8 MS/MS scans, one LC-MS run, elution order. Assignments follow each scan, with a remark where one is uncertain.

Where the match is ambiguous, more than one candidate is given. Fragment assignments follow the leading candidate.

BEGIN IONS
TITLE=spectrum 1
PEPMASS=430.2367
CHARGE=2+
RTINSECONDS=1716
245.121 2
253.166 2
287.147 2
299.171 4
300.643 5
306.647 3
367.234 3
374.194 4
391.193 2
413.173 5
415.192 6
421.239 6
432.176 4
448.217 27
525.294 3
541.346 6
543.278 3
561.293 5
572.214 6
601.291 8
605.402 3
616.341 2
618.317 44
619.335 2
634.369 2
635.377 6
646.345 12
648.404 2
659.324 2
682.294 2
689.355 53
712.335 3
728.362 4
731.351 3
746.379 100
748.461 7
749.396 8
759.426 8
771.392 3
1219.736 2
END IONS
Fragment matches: 245.121 [y2-NH3], 299.171 [b4], 391.193 [y3], 448.217 [y4], 561.293 [y5], 601.291 [y6-NH3], 618.317 [y6], 689.355 [y7], 728.362 [y8-H2O], 746.379 [y8]
Leading candidate: IGAGIGESR 0.99
Precursor error: +3.4 ppm; Bonds covered: 6 of 8; Observed mass: 858.459 Da

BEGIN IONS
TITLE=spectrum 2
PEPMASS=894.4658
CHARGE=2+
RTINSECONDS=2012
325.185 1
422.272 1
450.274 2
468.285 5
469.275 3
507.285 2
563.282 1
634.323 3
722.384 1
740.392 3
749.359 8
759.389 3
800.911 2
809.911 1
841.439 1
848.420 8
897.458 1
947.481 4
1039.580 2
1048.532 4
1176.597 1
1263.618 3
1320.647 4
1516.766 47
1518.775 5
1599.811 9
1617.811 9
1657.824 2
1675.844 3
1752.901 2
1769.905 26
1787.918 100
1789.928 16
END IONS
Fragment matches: 450.274 [b5-H2O], 468.285 [b5], 507.285 [b6-H2O], 563.282 [y5], 634.323 [y6], 722.384 [b8-H2O], 740.392 [b8], 749.359 [y7], 800.911 [y16-NH3++], 841.439 [b9], 848.420 [y8], 947.481 [y9], 1039.580 [b11], 1048.532 [y10], 1176.597 [y11], 1263.618 [y12], 1320.647 [y13], 1516.766 [y15], 1599.811 [y16-H2O], 1617.811 [y16], 1657.824 [y17-NH3], 1787.918 [precursor]
Leading candidate: IGTPVGSQTVVDAN[Ammonia-loss]GYVK 0.70
Observed mass: 1786.917 Da

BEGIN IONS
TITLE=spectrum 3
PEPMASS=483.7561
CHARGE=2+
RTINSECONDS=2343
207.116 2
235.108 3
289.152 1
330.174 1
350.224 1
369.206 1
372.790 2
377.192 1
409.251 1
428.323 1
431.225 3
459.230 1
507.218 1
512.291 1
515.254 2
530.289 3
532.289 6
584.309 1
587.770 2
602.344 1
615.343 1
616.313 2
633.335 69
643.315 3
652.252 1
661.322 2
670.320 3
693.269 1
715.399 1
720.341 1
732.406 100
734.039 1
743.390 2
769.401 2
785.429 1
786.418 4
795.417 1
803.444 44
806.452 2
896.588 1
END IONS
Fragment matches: 207.116 [a2], 235.108 [b2], 532.289 [y4], 616.313 [y5-NH3], 633.335 [y5], 732.406 [y6], 785.429 [y7-H2O], 786.418 [y7-NH3], 803.444 [y7]
Leading candidate: YAVTD[Dehydrated]LFR 0.80
Observed mass: 965.498 Da

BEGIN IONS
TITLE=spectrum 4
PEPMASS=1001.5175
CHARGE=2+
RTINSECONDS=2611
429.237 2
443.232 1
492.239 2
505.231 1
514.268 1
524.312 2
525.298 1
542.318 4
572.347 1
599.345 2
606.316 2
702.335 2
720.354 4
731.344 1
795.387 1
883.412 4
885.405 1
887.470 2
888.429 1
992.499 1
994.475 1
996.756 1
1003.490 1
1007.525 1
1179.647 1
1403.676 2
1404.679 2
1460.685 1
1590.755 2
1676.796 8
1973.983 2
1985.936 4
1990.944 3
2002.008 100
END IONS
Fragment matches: 429.237 [int(LVSE)], 492.239 [y5], 524.312 [b5-H2O], 542.318 [b5], 599.345 [b6], 702.335 [y14++], 720.354 [y7], 795.387 [y16++], 883.412 [y8], 888.429 [y18++], 992.499 [precursor-H2O++], 1003.490 [b11-NH3], 1403.676 [y14], 1404.679 [y14 M+1], 1460.685 [y15], 1676.796 [y17], 2002.008 [precursor]
Leading candidate: LLVSEGPN[Ammonia-loss]GLGVYDINSGSK 0.35
Observed mass: 2001.020 Da

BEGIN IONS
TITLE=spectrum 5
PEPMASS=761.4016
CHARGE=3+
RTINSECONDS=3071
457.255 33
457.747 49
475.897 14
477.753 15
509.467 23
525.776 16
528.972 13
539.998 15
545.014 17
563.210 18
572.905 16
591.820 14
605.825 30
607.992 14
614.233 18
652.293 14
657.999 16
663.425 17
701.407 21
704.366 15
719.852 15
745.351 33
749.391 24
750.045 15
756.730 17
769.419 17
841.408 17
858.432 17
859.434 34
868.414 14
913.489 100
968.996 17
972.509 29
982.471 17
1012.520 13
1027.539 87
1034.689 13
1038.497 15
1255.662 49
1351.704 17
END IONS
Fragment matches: 457.255 [y8++], 701.407 [y6], 704.366 [y13-NH3++], 745.351 [b7], 769.419 [y14++], 841.408 [b8-NH3], 858.432 [b8], 913.489 [y8], 968.996 [y18-NH3++], 1027.539 [y9], 1255.662 [b12], 1351.704 [b13-H2O]
Leading candidate: INTSTNNIIGNINPDWIGGIR 0.90
Precursor error: +0.6 ppm; Bonds covered: 5 of 20; Observed mass: 2281.183 Da

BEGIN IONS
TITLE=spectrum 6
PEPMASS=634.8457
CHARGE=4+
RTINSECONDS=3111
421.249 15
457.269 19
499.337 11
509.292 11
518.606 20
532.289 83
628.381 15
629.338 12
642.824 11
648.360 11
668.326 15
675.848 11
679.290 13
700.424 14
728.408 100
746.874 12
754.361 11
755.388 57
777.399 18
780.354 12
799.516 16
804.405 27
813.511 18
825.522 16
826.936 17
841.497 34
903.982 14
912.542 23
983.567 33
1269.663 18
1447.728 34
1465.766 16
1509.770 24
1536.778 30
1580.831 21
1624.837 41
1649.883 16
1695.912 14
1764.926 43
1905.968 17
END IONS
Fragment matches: 421.249 [b7++], 499.337 [y4], 518.606 [y14+++], 532.289 [b4], 628.381 [y5], 629.338 [b5], 728.408 [b6], 777.399 [y14++], 804.405 [y15-NH3++], 841.497 [b7], 912.542 [b8], 983.567 [b9], 1536.778 [y14-NH3], 1624.837 [y15]
Leading candidate: RLDFPVLAAPAVTFGDITEVPKR and an aluminium ion in place of three protons (+23.958 Da), position not fixed by the fragments 0.40
Observed mass: 2535.354 Da

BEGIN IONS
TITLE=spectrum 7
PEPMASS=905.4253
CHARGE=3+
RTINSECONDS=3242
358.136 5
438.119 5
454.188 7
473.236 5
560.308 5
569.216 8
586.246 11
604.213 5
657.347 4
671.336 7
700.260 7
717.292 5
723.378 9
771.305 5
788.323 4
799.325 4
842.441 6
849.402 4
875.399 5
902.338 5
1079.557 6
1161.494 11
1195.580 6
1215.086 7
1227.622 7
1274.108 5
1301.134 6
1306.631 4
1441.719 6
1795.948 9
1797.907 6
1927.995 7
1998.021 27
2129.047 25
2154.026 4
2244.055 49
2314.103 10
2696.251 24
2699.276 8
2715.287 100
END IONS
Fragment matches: 358.136 [int(GDNA)], 454.188 [b5-NH3], 560.308 [y5], 569.216 [b6-NH3], 586.246 [b6], 671.336 [y11++], 700.260 [b7-NH3], 717.292 [b7], 723.378 [y6], 771.305 [b8-NH3], 788.323 [b8], 902.338 [b9-NH3], 1079.557 [y9], 1161.494 [b11], 1215.086 [y21++], 1795.948 [y15], 1998.021 [y17], 2129.047 [y18], 2244.055 [y19]
Leading candidate: LGDNADMAMIELVDFNELYNGGK[Carbamidomethyl]K 0.35
Observed mass: 2713.254 Da

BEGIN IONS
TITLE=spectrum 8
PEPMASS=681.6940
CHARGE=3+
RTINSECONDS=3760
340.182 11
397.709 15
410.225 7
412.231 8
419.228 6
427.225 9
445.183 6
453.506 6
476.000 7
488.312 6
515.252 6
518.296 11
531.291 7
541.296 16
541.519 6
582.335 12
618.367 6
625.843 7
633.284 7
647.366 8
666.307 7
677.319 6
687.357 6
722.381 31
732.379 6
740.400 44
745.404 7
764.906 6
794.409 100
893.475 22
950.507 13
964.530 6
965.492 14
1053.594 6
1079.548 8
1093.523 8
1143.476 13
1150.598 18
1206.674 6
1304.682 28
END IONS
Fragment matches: 397.709 [y6++], 518.296 [y4], 582.335 [b6], 687.357 [y12-NH3++], 722.381 [b8-H2O], 740.400 [b8], 794.409 [y6], 893.475 [y7], 964.530 [y8], 1150.598 [b12]
Leading candidate: PAALQTASPIEAVFEEITR 0.90
Precursor error: -4.0 ppm; Bonds covered: 6 of 18; Observed mass: 2042.060 Da

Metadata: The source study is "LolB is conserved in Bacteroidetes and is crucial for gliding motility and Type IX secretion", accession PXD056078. Derived from Flavobacterium johnsoniae. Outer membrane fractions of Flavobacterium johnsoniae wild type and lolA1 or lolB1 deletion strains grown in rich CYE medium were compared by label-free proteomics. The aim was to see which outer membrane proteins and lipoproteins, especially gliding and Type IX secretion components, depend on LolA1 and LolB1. Proteins were proteolysed with trypsin. Acquisition instrument: timsTOF Pro.